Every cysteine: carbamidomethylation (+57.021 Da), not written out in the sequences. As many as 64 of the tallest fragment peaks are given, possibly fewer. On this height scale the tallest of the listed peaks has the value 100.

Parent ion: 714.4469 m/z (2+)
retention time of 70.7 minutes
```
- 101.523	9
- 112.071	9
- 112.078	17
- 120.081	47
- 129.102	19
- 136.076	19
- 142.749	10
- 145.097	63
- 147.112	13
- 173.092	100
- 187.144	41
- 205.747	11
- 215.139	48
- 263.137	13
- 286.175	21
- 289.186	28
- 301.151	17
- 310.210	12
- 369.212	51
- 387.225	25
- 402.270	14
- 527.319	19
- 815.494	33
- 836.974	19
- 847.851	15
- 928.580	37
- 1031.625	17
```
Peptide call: TALTILSNVLLAAK
Probability correct: 99%
Modified residues: none
Calculated monoisotopic mass: 1426.8759 Da
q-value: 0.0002
From protein: Beta sliding clamp (dnaN, S5ZL25)
Measured neutral mass: 1426.879 Da
Order not fixed by the main ion series: T1-A2, S7-L10
Ions assigned:
```
- 101.523	9 ?
- 112.071	9 ?
- 112.078	17 ?
- 120.081	47 ?
- 129.102	19 y1-H2O
- 136.076	19 ?
- 142.749	10 ?
- 145.097	63 a2
- 147.112	13 y1
- 173.092	100 b2
- 187.144	41 internal LT-CO
- 205.747	11 ?
- 215.139	48 internal LT
- 263.137	13 ?
- 286.175	21 b3
- 289.186	28 y3
- 301.151	17 internal SNV
- 310.210	12 ?
- 369.212	51 b4-H2O
- 387.225	25 b4
- 402.270	14 y4
- 527.319	19 ?
- 815.494	33 y8
- 836.974	19 ?
- 847.851	15 ?
- 928.580	37 y9
- 1031.625	17 ?
```

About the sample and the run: Recorded for this sample: organism: Treponema pedis; material: cell pellet. Enzymatic digestion was performed using trypsin. What were the spectra measured on? Q Exactive.